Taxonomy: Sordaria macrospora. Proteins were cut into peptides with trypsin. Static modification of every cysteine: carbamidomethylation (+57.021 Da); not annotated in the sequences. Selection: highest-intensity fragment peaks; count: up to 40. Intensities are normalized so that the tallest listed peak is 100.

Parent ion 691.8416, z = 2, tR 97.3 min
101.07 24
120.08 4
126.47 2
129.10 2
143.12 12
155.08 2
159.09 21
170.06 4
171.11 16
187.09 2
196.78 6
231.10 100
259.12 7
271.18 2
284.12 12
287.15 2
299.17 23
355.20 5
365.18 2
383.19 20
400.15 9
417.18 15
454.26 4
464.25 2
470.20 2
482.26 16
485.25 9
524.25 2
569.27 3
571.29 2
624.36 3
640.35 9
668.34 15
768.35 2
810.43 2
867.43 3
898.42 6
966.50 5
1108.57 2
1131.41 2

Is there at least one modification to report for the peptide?
Negative.

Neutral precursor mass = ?
M = (m/z − 1.00728) × 2 = 1381.669 Da.

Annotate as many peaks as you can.
immonium Q at 101.07, a2 at 143.12, internal PG at 155.08, immonium W at 159.09, b2 at 171.11, y2 at 231.10, a3 at 271.18, internal PGE at 284.12, b3 at 299.17, internal PGEV at 383.19, y3 at 417.18, internal WPGE at 470.20, internal PGEVV at 482.26, b4 at 485.25, internal PGEVVW at 668.34, b7 at 768.35, b8 at 867.43, y8 at 898.42, b9 at 966.50

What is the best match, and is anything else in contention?
- GLQWPGEVVWPD	0.99

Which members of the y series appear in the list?
y2, y3 and y8.